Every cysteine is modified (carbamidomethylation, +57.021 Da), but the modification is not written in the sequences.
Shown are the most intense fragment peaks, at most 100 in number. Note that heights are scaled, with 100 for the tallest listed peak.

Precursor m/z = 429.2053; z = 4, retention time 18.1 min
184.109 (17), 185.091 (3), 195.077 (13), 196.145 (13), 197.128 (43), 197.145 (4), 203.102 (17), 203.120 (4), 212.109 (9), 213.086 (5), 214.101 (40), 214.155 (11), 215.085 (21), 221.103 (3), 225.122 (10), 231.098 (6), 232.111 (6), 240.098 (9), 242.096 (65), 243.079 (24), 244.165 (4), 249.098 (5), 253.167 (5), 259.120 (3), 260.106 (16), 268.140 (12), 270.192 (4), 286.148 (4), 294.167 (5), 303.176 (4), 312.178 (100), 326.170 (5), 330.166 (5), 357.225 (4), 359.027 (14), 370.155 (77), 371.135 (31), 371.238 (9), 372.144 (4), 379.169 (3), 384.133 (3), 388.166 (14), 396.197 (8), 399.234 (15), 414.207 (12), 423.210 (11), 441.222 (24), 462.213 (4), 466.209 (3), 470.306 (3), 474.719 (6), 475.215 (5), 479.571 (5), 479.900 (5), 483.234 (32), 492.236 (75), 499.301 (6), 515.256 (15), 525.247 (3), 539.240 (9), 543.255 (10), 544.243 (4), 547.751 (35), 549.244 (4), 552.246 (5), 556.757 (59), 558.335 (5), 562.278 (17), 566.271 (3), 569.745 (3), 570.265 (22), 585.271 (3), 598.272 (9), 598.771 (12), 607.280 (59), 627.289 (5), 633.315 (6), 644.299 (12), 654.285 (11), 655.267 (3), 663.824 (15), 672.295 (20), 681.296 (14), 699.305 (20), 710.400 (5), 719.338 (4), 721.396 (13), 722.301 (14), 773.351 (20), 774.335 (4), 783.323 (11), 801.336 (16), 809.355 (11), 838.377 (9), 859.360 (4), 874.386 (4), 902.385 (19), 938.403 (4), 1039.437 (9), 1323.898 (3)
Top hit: QMQLTEQREEEHR (near certain, 99%)
Mods: none; Molecular formula: C68H112N24O26S; Mass error: +1.2 ppm; Backbone bonds with an ion: 9 of 12; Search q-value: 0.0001; Taxon: Leishmania mexicana; Measured neutral mass: 1712.792 Da; Order not fixed by the main ion series: Q1-M2, Q7-R8, H12-R13
Marked peaks: int TE-CO (203.102), y(3)-H2O++ (212.109), int TE-H2O (213.086), int TE (231.098), a(2) (232.111), b(2)-H2O (242.096), b(2)-NH3 (243.079), b(2) (260.106), y(2)-H2O (294.167), y(2) (312.178), b(3)-H2O (370.155), b(3)-NH3 (371.135), b(3) (388.166), int EQR-H2O (396.197), int EQR (414.207), y(3)-H2O (423.210), y(3) (441.222), b(4)-H2O (483.234), y(7)++ (492.236), int TEQR (515.256), int EQRE (543.255), y(8)-H2O++ (547.751), y(4)-H2O (552.246), y(8)++ (556.757), y(4) (570.265), b(5)-NH3 (585.271), y(9)-H2O++ (598.272), y(9)-NH3++ (598.771), y(9)++ (607.280), y(10)++ (663.824), y(5)-H2O (681.296), y(5) (699.305), y(11)-NH3++ (719.338), y(6)-NH3 (838.377)

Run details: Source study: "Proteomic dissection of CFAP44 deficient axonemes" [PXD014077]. The sample comes from Leishmania mexicana MHOM/GT/2001/U1103. Conditions of this sample: strain: MHOM/GT/2001/U1103 Cas9 T7; material: flagellar skeletons (axonemes) of promastigotes; genotype: parental (Cas9 T7); extract: detergent- and salt-insoluble flagellar skeleton fraction. Enzyme: trypsin. Spectra were recorded on Q Exactive using HCD fragmentation.